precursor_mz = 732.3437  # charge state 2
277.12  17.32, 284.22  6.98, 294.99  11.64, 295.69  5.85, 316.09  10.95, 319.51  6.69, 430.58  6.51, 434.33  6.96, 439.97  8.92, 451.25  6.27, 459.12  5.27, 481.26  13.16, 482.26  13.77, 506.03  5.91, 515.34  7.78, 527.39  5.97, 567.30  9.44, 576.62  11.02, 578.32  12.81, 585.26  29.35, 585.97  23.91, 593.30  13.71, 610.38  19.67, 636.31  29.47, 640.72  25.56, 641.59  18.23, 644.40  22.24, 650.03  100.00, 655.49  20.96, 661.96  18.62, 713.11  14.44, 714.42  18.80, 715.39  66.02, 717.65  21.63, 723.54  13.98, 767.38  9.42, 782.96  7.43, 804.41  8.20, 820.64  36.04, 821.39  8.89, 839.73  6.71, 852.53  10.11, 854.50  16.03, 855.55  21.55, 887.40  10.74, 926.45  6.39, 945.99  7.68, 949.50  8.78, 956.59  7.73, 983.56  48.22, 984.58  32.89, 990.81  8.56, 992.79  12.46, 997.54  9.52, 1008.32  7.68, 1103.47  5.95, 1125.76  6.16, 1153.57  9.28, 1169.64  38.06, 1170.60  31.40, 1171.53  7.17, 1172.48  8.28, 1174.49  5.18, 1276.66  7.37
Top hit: AASREEPIEWEF [near certain]
PTMs: none | Calculated monoisotopic mass: 1462.6729 Da | Bonds covered: 6 of 11 | Observed mass: 1462.673 Da
Identified fragments: 277.12 (y2-H2O), 481.26 (y3), 515.34 (b5), 593.30 (y4-NH3), 610.38 (y4), 644.40 (b6), 650.03 (b11²⁺), 820.64 (y6), 854.50 (b8), 949.50 (y7), 983.56 (b9), 984.58 (b9 13C), 1169.64 (b10), 1170.60 (b10 13C)

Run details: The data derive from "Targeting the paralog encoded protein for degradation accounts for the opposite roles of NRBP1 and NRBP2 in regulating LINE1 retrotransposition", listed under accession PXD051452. This one is from Homo sapiens. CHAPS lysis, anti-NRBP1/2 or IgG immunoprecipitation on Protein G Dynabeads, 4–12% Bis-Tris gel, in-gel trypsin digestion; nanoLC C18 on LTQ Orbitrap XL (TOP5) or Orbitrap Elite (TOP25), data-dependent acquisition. Conditions of this sample: strain: MCF-7; material: cells; extract: immunoprecipitate, in-gel trypsin digest. Protease used: trypsin. Fragment masses are of low resolution, good to about 0.5 m/z.